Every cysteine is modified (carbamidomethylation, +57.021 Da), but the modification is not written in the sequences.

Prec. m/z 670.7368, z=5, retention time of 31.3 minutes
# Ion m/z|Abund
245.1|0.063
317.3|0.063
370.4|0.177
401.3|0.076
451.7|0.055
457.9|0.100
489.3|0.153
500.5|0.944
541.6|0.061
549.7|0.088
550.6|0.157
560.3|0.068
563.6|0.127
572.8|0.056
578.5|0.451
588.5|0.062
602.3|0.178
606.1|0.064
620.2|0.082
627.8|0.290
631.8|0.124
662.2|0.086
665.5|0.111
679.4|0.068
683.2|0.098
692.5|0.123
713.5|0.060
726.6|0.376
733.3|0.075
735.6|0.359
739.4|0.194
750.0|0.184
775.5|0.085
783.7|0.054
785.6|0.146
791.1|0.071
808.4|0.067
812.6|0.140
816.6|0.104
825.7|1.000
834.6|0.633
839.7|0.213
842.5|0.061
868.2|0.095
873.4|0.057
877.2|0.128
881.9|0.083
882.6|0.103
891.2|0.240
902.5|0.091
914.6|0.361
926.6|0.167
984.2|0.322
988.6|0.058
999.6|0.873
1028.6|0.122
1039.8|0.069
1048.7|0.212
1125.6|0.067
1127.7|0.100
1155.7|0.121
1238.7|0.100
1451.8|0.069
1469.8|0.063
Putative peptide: VLDTHVHADHISGSPTLADEVGVPYHLGDAAR
Certainty: very strong
Mods: none; Elemental formula: C146H225N43O48; Calculated monoisotopic mass: 3348.6487 Da; Error: -0.3 ppm; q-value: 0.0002; Measured neutral mass: 3348.648 Da; Residues the ladder does not order: V1-V6, H7-A8, S12-S14, P15-T16, G22-V23, G28-D29, A30-R32
Marked peaks:
- y3, 317.3
- y5, 489.3
- y5++, 245.1
- y6, 602.3
- y7, 739.4
- y7++, 370.4
- y8, 902.5
- y8++, 451.7
- y9, 999.6
- y9++, 500.5
- y11, 1155.7
- y11++, 578.5
- y14++, 750.0
- y15++, 785.6
- b6, 665.5
- b8, 873.4
- b9, 988.6
- b10, 1125.6
- b10++, 563.6
- b11, 1238.7
- b11++, 620.2
- b14, 1469.8
- b14++, 735.6
- b16++, 834.6
- b17++, 891.2
- b18++, 926.6
- b19++, 984.2
- b20++, 1048.7
- b14-H2O, 1451.8
- b16-H2O++, 825.7
- b17-H2O++, 881.9
- a4, 401.3
- y12++ or y18+++, 627.8
- b14-H2O++ or b21-H2O+++, 726.6

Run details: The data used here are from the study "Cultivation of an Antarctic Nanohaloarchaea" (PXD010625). The proteins underwent trypsin digestion. Instrument for these spectra: Orbitrap Fusion Lumos. Fragments were measured at unit resolution, so match them within 0.5 m/z.